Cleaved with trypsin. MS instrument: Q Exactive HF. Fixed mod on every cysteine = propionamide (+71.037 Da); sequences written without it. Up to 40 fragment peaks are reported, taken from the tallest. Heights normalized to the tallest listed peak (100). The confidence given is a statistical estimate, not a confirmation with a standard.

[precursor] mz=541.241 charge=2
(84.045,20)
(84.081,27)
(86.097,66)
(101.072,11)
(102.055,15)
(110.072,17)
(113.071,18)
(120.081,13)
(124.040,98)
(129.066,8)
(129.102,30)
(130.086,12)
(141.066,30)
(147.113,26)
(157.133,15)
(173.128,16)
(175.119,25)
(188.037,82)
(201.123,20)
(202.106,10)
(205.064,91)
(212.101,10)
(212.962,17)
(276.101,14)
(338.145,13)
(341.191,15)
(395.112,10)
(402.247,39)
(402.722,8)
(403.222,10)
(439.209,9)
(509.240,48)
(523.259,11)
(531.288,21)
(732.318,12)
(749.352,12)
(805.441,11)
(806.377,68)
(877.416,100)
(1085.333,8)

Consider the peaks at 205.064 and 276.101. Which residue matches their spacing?
It works out to 71.037, which fits alanine (A) (residue mass 71.037).

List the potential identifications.
GM[Oxidation]AGW[Dioxidation]EGGIR
ID confidence: very likely

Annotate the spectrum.
84.05 = Imm-E-H2O, 86.10 = Imm-L/I, 101.07 = int AG-CO, 102.06 = Imm-E, 129.07 = int AG, 141.07 = b(2)-CH4SO, 175.12 = y(1), 205.06 = b(2), 212.10 = b(3)-CH4SO, 276.10 = b(3), 402.25 = y(4), 439.21 = y(8) 2+, 509.24 = p-CH4SO 2+, 531.29 = y(5), 749.35 = y(6), 806.38 = y(7), 877.42 = y(8)

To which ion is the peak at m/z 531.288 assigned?
The annotation at m/z 531.288 is y(5), which stands for the last 5 residues (EGGIR), charge 1+.

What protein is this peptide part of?
Sulfatase N-terminal domain-containing protein (LOC516494, A0ABI0NMJ8), residues 382 to 391 (shared; other genes: 2).

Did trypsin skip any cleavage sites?
Missed cleavages: none.

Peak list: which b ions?
b2 and b3.